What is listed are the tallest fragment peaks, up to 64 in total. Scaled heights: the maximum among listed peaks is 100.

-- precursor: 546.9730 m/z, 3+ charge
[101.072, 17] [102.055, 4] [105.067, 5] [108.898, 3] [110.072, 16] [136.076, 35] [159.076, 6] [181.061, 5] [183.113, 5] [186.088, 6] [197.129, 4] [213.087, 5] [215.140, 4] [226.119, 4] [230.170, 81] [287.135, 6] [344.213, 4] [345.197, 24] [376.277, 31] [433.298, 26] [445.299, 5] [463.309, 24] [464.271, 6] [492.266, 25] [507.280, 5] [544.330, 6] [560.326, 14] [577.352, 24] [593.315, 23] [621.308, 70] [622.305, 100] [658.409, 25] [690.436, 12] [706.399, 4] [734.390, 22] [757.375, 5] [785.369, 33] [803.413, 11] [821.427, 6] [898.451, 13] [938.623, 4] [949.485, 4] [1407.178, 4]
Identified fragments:
376.277,y_1
463.309,y_2
577.352,y_3
690.436,y_4
345.197,b_1
492.266,b_2
621.308,b_3
734.390,b_4
821.427,b_5
949.485,b_6
445.299,y_2-H2O
560.326,y_3-NH3
803.413,b_5-H2O
464.271,a_2
593.315,a_3
706.399,a_4
101.072,imm(Q)
102.055,imm(E)
230.170,tag ion
Best match: [TMT6plex]-DFEISQLNSK[TMT6plex] (99%)
Calculated monoisotopic mass: 1637.9030 Da; Mass error: -3.6 ppm; Share of listed intensity explained: 55%; Backbone bonds with an ion: 9 of 9; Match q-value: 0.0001; Measured neutral mass: 1637.897 Da; Order not shown by the fragments: none
Likely also present: [TMT6plex]-NYDYIIETGQVPQGK[TMT6plex] (4+, m/z 546.55): y_2 433.298, b_2 507.280, b_3 622.305, y_4 658.409, b_4 785.369, b_5 898.451

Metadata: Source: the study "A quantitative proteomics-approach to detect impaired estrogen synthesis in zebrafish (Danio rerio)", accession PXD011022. The sample was taken from Danio rerio. Experimental condition: material: liver; time: 21 days exposure. The protease here was trypsin. Instrument used: Q Exactive.